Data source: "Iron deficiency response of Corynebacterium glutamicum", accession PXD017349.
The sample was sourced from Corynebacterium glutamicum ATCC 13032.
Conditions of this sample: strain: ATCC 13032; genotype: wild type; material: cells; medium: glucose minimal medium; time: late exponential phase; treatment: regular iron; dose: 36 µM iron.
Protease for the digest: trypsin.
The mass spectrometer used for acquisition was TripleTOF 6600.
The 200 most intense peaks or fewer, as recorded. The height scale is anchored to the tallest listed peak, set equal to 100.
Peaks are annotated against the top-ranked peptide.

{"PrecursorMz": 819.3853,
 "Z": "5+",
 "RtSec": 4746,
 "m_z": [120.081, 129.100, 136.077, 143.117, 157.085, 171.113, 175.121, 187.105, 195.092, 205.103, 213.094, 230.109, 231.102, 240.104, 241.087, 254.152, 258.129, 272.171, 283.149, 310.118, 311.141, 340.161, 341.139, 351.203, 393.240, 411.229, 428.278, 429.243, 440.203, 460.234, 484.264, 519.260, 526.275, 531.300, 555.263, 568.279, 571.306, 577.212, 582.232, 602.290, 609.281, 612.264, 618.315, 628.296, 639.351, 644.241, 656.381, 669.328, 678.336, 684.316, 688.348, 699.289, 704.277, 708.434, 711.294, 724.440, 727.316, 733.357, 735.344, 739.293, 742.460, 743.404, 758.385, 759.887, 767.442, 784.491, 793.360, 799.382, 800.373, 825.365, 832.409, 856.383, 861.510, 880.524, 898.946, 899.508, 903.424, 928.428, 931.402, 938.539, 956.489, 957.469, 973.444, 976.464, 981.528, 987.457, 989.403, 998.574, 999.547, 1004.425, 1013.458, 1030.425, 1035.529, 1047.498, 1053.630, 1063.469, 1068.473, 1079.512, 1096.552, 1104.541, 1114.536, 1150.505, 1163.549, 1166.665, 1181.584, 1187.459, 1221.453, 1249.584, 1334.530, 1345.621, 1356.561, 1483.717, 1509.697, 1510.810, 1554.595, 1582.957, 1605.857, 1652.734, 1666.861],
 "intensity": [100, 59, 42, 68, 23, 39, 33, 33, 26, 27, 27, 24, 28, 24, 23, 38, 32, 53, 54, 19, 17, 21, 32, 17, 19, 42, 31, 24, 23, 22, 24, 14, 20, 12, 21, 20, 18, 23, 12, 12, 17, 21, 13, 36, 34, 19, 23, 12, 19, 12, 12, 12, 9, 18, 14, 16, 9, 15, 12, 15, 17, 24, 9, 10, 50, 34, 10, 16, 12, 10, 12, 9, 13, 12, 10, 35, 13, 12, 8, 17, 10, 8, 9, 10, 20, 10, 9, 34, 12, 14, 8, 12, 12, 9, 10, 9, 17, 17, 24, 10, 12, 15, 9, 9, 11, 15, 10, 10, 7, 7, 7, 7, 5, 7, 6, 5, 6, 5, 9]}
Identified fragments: y1 = 175.121; y2 = 272.171; y3 = 428.278; y5 = 656.381; y6 = 784.491; y7 = 899.508; y8 = 998.574; y12 2+ = 759.887; y14 2+ = 898.946; b2 = 171.113; y4-NH3 = 526.275; y5-NH3 = 639.351; y6-NH3 = 767.442; b6-NH3 = 612.264; b15-H2O 2+ = 825.365; a2 = 143.117; imm(F) = 120.081; imm(Y) = 136.077
Peptide: GLSDQQFDGHGNYTFGLTEQTMFYEIDVDKIDRPR - probable, 90%
Precursor error: -1.4 ppm
Bonds covered: 10 of 34
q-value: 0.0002
Source protein: Large ribosomal subunit protein uL5 (rplE, Q8NSZ2)
Position in protein: 121-155
Taxon: Corynebacterium glutamicum
Neutral mass: 4091.890 Da